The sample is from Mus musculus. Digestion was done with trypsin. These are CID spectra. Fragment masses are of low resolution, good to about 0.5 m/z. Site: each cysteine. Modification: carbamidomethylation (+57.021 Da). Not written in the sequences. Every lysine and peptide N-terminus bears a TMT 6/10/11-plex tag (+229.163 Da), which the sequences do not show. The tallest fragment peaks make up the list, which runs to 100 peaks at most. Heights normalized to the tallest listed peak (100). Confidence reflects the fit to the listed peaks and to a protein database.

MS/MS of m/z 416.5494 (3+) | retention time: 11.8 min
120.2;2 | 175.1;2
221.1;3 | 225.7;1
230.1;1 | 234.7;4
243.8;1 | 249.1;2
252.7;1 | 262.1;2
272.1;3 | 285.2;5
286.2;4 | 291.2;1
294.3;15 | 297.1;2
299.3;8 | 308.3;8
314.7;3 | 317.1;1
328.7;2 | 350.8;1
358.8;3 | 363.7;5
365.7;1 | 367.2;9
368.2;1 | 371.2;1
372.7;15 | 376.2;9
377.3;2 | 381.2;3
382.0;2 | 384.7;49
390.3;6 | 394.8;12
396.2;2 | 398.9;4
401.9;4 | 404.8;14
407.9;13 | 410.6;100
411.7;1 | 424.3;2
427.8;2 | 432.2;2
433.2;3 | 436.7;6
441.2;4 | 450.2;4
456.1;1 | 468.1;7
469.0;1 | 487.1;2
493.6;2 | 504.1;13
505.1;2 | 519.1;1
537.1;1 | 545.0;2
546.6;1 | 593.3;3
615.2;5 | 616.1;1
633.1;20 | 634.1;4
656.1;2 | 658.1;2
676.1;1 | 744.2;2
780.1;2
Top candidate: HTFEQNSR
Confidence: secure, 99%
Modifications: only the fixed ones | Chemical formula: C50[13C]4H83N16[15N]O17 | Calculated monoisotopic mass: 1246.6257 Da | Backbone bonds with an ion: 5 of 7 | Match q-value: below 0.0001 | Species: Mus musculus | Observed mass: 1246.626 Da
Assignments:
376.2 y3
504.1 y4
633.1 y5
441.2 y7++
367.2 b1
468.1 b2
615.2 b3
372.7 b4++
436.7 b5++
450.2 b2-H2O
410.6 parent-H2O+++
368.2 b1 iso1
377.3 y3 iso1
469.0 b2 iso1
505.1 y4 iso1
616.1 b3 iso1
634.1 y5 iso1